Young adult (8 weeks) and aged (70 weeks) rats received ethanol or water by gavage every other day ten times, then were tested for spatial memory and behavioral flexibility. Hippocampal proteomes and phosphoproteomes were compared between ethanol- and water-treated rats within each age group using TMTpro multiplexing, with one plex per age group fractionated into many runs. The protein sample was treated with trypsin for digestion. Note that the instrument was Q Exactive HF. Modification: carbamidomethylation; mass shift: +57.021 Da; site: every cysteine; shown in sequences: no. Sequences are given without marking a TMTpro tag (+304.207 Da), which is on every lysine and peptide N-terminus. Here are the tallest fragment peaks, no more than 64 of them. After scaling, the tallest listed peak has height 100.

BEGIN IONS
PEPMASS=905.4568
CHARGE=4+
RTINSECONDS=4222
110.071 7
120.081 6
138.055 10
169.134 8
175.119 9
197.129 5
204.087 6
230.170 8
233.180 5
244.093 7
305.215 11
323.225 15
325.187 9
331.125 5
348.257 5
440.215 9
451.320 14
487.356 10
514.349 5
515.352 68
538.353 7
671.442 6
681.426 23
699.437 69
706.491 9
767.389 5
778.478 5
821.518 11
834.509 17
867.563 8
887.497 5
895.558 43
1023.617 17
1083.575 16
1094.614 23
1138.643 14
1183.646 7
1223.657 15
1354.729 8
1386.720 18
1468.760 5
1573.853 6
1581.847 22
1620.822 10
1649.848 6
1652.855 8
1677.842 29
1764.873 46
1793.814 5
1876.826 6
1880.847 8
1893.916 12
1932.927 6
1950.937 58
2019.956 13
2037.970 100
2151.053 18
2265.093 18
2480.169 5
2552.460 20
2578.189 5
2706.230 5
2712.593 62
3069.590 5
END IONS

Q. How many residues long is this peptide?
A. The peptide has 28 residues.

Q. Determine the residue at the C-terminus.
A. Arginine, i.e. R.

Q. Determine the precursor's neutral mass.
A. The m/z less the proton mass (1.00728), all multiplied by 4, is 3617.798 Da.

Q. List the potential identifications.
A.
  PLPSPVQDSENLSGESGSFYEGTDDKVR (99%)

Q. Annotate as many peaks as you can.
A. 120.081 imm F, 169.134 internal PV-CO, 175.119 y1+, 197.129 internal PV, 244.093 internal QD, 305.215 whole tag, 325.187 internal PVQ, 331.125 internal QDS, 440.215 internal PVQD, 487.356 a2+, 515.352 b2+, 671.442 a4+, 681.426 b4-H2O+, 699.437 b4+, 706.491 y3+, 778.478 b5-H2O+, 821.518 y4+, 867.563 a6+, 895.558 b6+, 1023.617 b7+, 1094.614 y7+, 1138.643 b8+, 1223.657 y8+, 1354.729 b10+, 1386.720 y9+, 1468.760 b11+, 1581.847 b12+, 1620.822 y11+, 1677.842 y12+, 1764.873 y13+, 1893.916 y14+, 1932.927 y15-H2O+, 1950.937 y15+, 2019.956 y16-H2O+, 2037.970 y16+, 2151.053 y17+, 2265.093 y18+, 2578.189 y21-H2O+, 2706.230 y22-H2O+

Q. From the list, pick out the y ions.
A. y1, y3, y4, y7, y8, y9, y11, y12, y13, y14, y15, y16, y17 and y18.